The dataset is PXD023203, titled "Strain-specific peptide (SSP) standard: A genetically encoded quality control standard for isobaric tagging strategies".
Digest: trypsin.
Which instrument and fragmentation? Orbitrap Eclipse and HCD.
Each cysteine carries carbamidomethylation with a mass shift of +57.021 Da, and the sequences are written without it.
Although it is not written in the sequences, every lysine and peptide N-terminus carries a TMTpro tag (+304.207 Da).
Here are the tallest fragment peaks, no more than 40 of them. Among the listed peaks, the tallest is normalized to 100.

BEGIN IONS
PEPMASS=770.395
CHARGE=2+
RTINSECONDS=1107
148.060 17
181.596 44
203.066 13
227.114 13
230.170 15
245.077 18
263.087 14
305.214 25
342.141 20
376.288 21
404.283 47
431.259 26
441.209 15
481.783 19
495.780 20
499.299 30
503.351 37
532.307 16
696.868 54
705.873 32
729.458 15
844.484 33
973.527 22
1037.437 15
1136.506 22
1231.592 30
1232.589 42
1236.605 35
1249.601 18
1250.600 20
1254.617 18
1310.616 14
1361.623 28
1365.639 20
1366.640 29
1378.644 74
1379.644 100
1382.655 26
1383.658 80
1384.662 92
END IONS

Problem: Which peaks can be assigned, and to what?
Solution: 148.060 (y1 +E) | 263.087 (y2 +D) | 1037.437 (y9) | 1136.506 (y10 +V) | 404.283 (b1 +V) | 503.351 (b2 +V) | 431.259 (b5²⁺ +SRD) | 495.780 (b6²⁺ +E) | 696.868 (b10²⁺) | 245.077 (y2-H2O) | 729.458 (b4-NH3) | 844.484 (b5-NH3) | 973.527 (b6-NH3) | 376.288 (a1) | 305.214 (whole tag)

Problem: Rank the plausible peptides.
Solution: VVSRDETVSDE
P(correct): 0.99

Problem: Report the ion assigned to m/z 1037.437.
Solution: Ion y9 is the peak at m/z 1037.437: the last 9 residues (SRDETVSDE), charge 1+.